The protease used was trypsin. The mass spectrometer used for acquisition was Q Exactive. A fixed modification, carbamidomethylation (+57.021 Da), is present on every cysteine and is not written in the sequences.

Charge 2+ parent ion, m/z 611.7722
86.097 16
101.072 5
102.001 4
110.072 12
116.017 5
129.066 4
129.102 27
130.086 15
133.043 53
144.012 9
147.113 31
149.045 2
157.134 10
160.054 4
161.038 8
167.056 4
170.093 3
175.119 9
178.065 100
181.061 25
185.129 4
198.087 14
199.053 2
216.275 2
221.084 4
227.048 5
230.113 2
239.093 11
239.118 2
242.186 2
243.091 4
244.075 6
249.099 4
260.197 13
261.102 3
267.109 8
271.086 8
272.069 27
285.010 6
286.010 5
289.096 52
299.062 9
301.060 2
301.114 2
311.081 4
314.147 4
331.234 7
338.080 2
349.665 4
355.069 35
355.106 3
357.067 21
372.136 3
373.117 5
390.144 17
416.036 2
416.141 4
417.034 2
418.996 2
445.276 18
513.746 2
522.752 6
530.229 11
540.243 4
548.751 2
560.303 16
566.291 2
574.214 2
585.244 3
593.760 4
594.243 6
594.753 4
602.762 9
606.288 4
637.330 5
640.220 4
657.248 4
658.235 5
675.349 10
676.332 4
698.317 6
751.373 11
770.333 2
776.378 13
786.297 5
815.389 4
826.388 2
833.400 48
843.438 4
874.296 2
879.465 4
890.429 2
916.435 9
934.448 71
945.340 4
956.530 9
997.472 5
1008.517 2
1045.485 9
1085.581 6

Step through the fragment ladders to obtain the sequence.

A neutral mass of 1221.530 Da follows from the precursor at m/z 611.7722 with charge 2+.

Reading from the C-terminal end, the y series starts at water plus a proton (19.018):
y1 147.113: +128.095 = K
y2 260.197: +113.084 = L/I
y3 331.234: +71.037 = A
y4 445.276: +114.042 = N
y5 560.303: +115.027 = D
y7 776.378: +216.075 = tentatively D + T, or E + S, order unknown
y8 833.400: +57.022 = G
y9 934.448: +101.048 = T
Going from the last y ion to the whole peptide (MH+): 288.09 = tentatively C(+57.02) + Q, order unknown

We read the b series from the N-terminus, starting from a proton (1.007):
b2 289.096: +288.089 = tentatively C(+57.02) + Q, order unknown
b3 390.144: +101.048 = T

That gives <288.089>TG<216.075>DNALK; these steps do not settle the rest. L = Leu or Ile.

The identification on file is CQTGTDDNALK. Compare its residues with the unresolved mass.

Gap 288.089 -> C(+57.02)Q (288.089)
Gap 216.075 -> TD (216.075)
The peptide's calculated mass is 1221.530 Da.

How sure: very high, 99%
Matched peaks:
147.113  y(1)
260.197  y(2)
331.234  y(3)
445.276  y(4)
560.303  y(5)
776.378  y(7)
833.400  y(8)
934.448  y(9)
289.096  b(2)
390.144  b(3)
129.102  y(1)-H2O
130.086  y(1)-NH3
242.186  y(2)-H2O
815.389  y(8)-H2O
916.435  y(9)-H2O
1045.485  y(10)-NH3
522.752  y(10)-H2O++
271.086  b(2)-H2O
272.069  b(2)-NH3
372.136  b(3)-H2O
373.117  b(3)-NH3
874.296  b(8)-H2O
945.340  b(9)-H2O
133.043  a(1)
261.102  a(2)
602.762  parent-H2O++
157.134  int(AL-CO)
185.129  int(AL)
230.113  int(QT)
301.114  int(DNA)
416.141  int(DDNA)
86.097  Imm-L/I
101.072  Imm-Q